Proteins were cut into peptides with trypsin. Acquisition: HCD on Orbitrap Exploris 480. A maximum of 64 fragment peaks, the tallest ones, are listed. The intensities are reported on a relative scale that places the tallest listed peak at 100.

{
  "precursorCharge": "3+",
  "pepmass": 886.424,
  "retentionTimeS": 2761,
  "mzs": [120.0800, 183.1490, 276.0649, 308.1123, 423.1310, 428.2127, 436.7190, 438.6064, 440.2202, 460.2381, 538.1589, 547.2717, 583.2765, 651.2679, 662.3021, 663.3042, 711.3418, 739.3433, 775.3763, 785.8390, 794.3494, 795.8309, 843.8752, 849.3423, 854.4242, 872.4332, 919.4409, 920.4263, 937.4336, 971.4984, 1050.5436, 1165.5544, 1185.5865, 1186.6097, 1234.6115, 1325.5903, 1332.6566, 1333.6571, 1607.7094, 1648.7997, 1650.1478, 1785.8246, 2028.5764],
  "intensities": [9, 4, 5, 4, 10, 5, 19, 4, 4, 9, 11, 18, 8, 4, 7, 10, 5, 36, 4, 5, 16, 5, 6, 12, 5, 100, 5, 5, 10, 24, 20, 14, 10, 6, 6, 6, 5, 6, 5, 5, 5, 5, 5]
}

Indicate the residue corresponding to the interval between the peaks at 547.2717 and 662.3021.
Between the peaks lies a gap of 115.0304, matching aspartate (D), for which the residue mass is 115.0269.

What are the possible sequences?
RPGENNAPTIDC[Carbamidomethyl]FDVVPIDSPSEK, probability 99%

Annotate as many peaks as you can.
imm F at 120.0800; DC[Carbamidomethyl] internal at 276.0649; DC[Carbamidomethyl]F internal at 423.1310; y8-NH3(2+) at 428.2127; y8(2+) at 436.7190; b4 at 440.2202; y4 at 460.2381; DC[Carbamidomethyl]FD internal at 538.1589; y5 at 547.2717; b11(2+) at 583.2765; b6-NH3 at 651.2679; y6 at 662.3021; b12(2+) at 663.3042; b7 at 739.3433; y7 at 775.3763; b14-NH3(2+) at 785.8390; b14(2+) at 794.3494; b15(2+) at 843.8752; y8-H2O at 854.4242; y8 at 872.4332; b9-H2O at 919.4409; b9-NH3 at 920.4263; b9 at 937.4336; y9 at 971.4984; b10 at 1050.5436; b11 at 1165.5544; y11 at 1185.5865; b12 at 1325.5903; y12 at 1332.6566; y12 M+1 at 1333.6571; y14 at 1607.7094; b16 at 1785.8246

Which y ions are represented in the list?
y4, y5, y6, y7, y8, y9, y11, y12 and y14.

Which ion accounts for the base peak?
The ion y8 accounts for m/z 872.4332: the last 8 residues (PIDSPSEK), charge 1+.